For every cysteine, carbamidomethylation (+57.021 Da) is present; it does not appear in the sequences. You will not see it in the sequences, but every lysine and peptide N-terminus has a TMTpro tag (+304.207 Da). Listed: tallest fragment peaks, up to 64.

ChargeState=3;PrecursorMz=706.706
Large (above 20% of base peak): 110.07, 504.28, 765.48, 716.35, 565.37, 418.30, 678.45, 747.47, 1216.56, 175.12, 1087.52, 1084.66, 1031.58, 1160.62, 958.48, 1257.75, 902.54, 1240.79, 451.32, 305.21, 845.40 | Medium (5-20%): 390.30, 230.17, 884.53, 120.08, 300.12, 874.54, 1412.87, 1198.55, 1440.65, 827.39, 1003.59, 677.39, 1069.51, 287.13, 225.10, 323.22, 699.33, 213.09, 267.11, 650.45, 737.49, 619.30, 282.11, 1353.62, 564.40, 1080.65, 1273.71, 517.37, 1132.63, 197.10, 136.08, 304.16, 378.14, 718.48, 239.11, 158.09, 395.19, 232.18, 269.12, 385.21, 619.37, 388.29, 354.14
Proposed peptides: {"IFLSHEELEPDSIER": "99%"}
Modifications: only the fixed ones; Elemental formula: C88[13C]7H149N21[15N]2O31; Calculated monoisotopic mass: 2117.0965 Da; Bonds covered: 13 of 14; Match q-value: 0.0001
Marked peaks:
175.12 → y(1)+
304.16 → y(2)+
504.28 → y(4)+
619.30 → y(5)+
716.35 → y(6)+
845.40 → y(7)+
958.48 → y(8)+
1087.52 → y(9)+
1216.56 → y(10)+
1353.62 → y(11)+
1440.65 → y(12)+
418.30 → b(1)+
565.37 → b(2)+
678.45 → b(3)+
765.48 → b(4)+
902.54 → b(5)+
1031.58 → b(6)+
1160.62 → b(7)+
1273.71 → b(8)+
158.09 → y(1)-NH3+
287.13 → y(2)-NH3+
699.33 → y(6)-NH3+
827.39 → y(7)-H2O+
1069.51 → y(9)-H2O+
1198.55 → y(10)-H2O+
747.47 → b(4)-H2O+
884.53 → b(5)-H2O+
390.30 → a(1)+
650.45 → a(3)+
737.49 → a(4)+
874.54 → a(5)+
1003.59 → a(6)+
1132.63 → a(7)+
197.10 → SH-CO internal
213.09 → PD internal
225.10 → SH internal
239.11 → HE-CO internal
267.11 → HE internal
282.11 → PDS-H2O internal
300.12 → PDS internal
354.14 → SHE internal
110.07 → immonium H
120.08 → immonium F
305.21 → intact tag

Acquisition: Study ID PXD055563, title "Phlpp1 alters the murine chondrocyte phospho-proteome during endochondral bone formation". The sample derives from Mus musculus. The sample: material: chondrocytes; extract: total protein (unenriched); fraction: 12. Digestion: trypsin. The mass spectrometer used for acquisition was Orbitrap Fusion Lumos.